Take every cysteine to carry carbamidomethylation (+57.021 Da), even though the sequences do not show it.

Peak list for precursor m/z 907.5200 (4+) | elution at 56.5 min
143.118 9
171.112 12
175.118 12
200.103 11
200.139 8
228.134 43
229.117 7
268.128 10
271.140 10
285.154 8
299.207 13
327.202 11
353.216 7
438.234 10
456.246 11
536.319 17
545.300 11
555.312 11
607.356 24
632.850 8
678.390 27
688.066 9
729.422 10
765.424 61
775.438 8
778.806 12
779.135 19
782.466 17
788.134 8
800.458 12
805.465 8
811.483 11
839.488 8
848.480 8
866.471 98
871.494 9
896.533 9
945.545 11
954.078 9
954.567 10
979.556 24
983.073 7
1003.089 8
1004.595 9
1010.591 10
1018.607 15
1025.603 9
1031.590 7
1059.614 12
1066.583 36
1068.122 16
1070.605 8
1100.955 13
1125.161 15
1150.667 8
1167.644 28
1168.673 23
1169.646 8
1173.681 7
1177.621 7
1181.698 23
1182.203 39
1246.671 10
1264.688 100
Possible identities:
* GGLVEVINKKLWREITKGLNLPTSITSAAFTLR picked at isotope +1 (confidence 85%)
Calculated mass: 3625.0719 Da | Intensity explained: 67% | Backbone bonds with an ion: 16 of 32 | From protein: AT-rich interactive domain-containing protein 3A (ARID3A, Q99856) | Order not shown by the fragments: G1-L3, I7-K17, G18-N20, F30-L32
Explained peaks:
y1 175.12
y4 536.32
y5 607.36
y6 678.39
y7 765.42
y8 866.47
y9 979.56
y10 1066.58
y11 1167.64
y12 1264.69
y12 2+ 632.85
b3 228.13
b4 327.20
b5 456.25
b6 555.31
b17 2+ 983.07
b20 2+ 1125.16
b21 2+ 1181.70
b21 3+ 788.13
b26 3+ 954.57
y12-H2O 1246.67
b5-H2O 438.23
b18-NH3 2+ 1003.09
b19-NH3 2+ 1059.61
a3 200.14
a4 299.21
int GL-CO 143.12
int GL 171.11
int VE 229.12
int GLN 285.15
b21 2+ isotope 1182.20

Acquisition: Organism of origin: Homo sapiens. Protease: trypsin. Fragment ions were generated by HCD.